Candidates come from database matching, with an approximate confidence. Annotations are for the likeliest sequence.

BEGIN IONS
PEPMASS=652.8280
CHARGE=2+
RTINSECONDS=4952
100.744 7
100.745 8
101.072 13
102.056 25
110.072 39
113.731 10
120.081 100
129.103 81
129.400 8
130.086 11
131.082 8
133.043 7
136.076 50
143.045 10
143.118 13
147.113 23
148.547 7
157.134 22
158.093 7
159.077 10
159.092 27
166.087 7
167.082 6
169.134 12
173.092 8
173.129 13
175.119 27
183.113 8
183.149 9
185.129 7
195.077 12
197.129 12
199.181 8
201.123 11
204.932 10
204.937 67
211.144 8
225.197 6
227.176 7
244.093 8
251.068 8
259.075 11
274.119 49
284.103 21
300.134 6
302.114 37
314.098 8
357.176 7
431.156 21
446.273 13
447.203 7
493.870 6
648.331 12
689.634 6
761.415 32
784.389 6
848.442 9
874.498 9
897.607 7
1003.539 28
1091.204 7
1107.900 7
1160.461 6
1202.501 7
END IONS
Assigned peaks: a2+ (274.119) | b2+ (302.114) | y7+ (761.415) | y9+ (1003.539) | y1+ (175.119) | W immonium (159.092) | E immonium (102.056) | b3+ (431.156) | b2-H2O+ (284.103) | y4+ (446.273) | y6+ (648.331) | y8+ (874.498) | y1-NH3+ (158.093)
Proposed sequence: DWELLSDGTLR
ID confidence: confident
Formula: C57H89N15O20 | Intensity explained: 29% | Bond coverage: 6 of 10 | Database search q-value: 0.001 | Stretches of unproven order: D1-W2, S6-D7, G8-L10

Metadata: enzyme=trypsin. Analysis was carried out on Q Exactive.